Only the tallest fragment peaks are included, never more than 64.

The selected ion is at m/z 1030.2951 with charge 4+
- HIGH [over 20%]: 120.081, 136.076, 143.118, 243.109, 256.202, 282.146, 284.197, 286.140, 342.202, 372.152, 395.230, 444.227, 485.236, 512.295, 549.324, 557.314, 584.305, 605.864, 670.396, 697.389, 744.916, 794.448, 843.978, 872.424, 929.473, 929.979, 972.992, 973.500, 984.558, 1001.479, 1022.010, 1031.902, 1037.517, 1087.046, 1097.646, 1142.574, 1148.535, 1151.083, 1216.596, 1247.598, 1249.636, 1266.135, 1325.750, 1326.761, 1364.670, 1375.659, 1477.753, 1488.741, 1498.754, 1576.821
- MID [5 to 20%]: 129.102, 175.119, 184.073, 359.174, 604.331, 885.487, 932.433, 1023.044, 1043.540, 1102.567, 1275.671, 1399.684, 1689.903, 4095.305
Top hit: no reliable match

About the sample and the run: The material is from Bombyx mori. Sample details: extract: HILIC glycopeptide enrichment, trypsin in-solution digest. Protease for the digest: trypsin. Instrument used: Q Exactive HF. Fragmentation used: HCD.